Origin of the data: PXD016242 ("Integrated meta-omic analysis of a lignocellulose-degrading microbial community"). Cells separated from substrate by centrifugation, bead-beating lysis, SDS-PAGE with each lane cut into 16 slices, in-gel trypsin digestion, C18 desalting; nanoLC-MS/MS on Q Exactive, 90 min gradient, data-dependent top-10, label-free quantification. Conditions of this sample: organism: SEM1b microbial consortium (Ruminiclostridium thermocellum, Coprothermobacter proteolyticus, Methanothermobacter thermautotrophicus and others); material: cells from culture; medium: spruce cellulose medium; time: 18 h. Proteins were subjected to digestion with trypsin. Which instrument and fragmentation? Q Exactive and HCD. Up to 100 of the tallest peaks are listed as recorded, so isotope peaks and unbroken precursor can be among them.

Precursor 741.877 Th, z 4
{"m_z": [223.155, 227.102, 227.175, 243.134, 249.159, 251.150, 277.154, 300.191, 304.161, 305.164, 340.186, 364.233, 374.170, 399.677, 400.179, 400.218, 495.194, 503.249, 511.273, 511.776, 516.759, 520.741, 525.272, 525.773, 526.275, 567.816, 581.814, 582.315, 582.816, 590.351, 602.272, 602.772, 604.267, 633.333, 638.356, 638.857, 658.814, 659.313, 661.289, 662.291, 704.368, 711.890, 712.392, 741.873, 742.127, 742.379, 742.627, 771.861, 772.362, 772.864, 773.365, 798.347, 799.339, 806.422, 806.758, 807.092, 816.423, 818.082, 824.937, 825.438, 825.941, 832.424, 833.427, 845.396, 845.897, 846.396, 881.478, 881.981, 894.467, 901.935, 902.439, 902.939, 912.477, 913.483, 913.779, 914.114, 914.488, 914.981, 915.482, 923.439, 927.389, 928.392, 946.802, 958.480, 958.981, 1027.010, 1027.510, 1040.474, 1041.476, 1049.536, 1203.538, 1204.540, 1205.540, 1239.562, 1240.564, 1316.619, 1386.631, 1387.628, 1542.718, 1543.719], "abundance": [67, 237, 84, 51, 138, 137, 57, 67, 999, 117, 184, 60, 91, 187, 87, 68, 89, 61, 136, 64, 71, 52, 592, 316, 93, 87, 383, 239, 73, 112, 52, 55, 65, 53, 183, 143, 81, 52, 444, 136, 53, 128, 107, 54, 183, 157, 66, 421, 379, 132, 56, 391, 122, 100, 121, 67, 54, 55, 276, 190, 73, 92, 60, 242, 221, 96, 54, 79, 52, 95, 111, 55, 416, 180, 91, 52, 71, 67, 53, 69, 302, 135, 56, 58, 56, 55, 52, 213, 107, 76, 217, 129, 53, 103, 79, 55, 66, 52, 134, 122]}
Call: KVGDNPSTLHLIFPEIYLEHGNADER, probability 99%
Mods: none | Chemical formula: C132H202N36O42 | Intensity explained: 86% | Bonds covered: 14 of 25 | Protein match: Uncharacterized conserved protein UCP033563 (Cthe_3196, A3DKB2) | Protein positions: 50-75 | Taxon: Acetivibrio thermocellus | Residues the ladder does not order: K1-D4, N5-L9, P14-E15, N22-D24, E25-R26
Marked peaks:
ion	m/z
y2	304.16
y5	604.27
y6	661.29
y7	798.35
y7^2	399.68
y8	927.39
y9	1040.47
y9^2	520.74
y10	1203.54
y10^2	602.27
y11	1316.62
y11^2	658.81
y13	1542.72
y13^2	771.86
y14^2	845.40
y15^2	901.94
y16^2	958.48
y17^2	1027.01
b4	400.22
b9	912.48
b10	1049.54
b10^2	525.27
b11^2	581.81
b12^2	638.36
b13^2	711.89
b15^2	824.94
b16^2	881.48
b9-H2O	894.47
b10-NH3^2	516.76
b15-NH3^2	816.42
p^4	741.87
internal LH-CO	223.16
internal PE	227.10
internal LI	227.18
internal EI	243.13
internal IY-CO	249.16
internal LH	251.15
internal IY	277.15
internal PEI	340.19
internal LHL	364.23
internal FPE	374.17
internal NPST	400.18
internal PEIY	503.25
y2 iso1	305.16
b10^2 iso1	525.77
b10^2 iso2	526.28
b11^2 iso1	582.32
b11^2 iso2	582.82
y10^2 iso1	602.77
b12^2 iso1	638.86
y11^2 iso1	659.31
y6 iso1	662.29
b13^2 iso1	712.39
p^4 iso1	742.13
p^4 iso2	742.38
p^4 iso3	742.63
y13^2 iso1	772.36
y13^2 iso2	772.86
y13^2 iso3	773.37
b15^2 iso1	825.44
b15^2 iso2	825.94
y14^2 iso1	845.90
y14^2 iso2	846.40
b16^2 iso1	881.98
y15^2 iso1	902.44
y15^2 iso2	902.94
b9 iso1	913.48
b9 iso2	914.49
y8 iso1	928.39
y16^2 iso1	958.98
y17^2 iso1	1027.51
y9 iso1	1041.48
y10 iso1	1204.54
y10 iso2	1205.54
y13 iso1	1543.72